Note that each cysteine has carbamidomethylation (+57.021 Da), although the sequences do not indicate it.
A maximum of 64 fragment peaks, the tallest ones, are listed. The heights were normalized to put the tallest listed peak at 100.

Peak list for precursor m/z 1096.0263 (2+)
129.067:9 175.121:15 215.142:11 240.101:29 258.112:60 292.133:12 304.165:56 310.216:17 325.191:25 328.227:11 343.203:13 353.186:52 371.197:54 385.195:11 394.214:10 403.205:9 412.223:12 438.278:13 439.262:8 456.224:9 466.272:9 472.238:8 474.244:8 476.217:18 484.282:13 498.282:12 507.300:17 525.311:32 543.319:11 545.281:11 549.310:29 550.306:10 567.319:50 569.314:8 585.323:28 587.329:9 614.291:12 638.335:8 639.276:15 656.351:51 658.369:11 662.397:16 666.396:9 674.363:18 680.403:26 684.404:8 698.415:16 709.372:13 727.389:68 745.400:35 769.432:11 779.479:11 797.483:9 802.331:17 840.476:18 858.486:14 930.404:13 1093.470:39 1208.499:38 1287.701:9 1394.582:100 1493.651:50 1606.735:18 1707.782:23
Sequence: EQLLTLVWDYQYYGDER
How sure: 65%
Runners-up: EQLLTIVWDYQYYGDER (prob. 25%)
Leucine and isoleucine cannot be told apart here.
Measured neutral mass: 2190.038 Da
Explained peaks (top candidate):
129.067 9 ?
175.121 15 y_1+
215.142 11 LT internal
240.101 29 b_2-H2O+
258.112 60 b_2+
292.133 12 YQ internal
304.165 56 y_2+
310.216 17 LLT-H2O internal
325.191 25 ?
328.227 11 LLT internal
343.203 13 a_3+
353.186 52 b_3-H2O+
371.197 54 b_3+
385.195 11 ?
394.214 10 ?
403.205 9 ?
412.223 12 ?
438.278 13 ?
439.262 8 ?
456.224 9 ?
466.272 9 b_4-H2O+
472.238 8 ?
474.244 8 ?
476.217 18 y_4+
484.282 13 b_4+
498.282 12 ?
507.300 17 ?
525.311 32 ?
543.319 11 ?
545.281 11 ?
549.310 29 ?
550.306 10 ?
567.319 50 b_5-H2O+
569.314 8 ?
585.323 28 ?
587.329 9 ?
614.291 12 ?
638.335 8 ?
639.276 15 y_5+
656.351 51 ?
658.369 11 ?
662.397 16 ?
666.396 9 ?
674.363 18 ?
680.403 26 b_6-H2O+
684.404 8 ?
698.415 16 b_6+
709.372 13 ?
727.389 68 ?
745.400 35 ?
769.432 11 ?
779.479 11 b_7-H2O+
797.483 9 b_7+
802.331 17 ?
840.476 18 ?
858.486 14 ?
930.404 13 y_7+
1093.470 39 y_8+
1208.499 38 y_9+
1287.701 9 ?
1394.582 100 y_10+
1493.651 50 y_11+
1606.735 18 y_12+
1707.782 23 y_13+

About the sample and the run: Recorded for this sample: material: bacterial cells; medium: meat simulation medium; time: exponential growth phase. The enzyme used for digestion was trypsin. Setup: Q Exactive HF-X, HCD.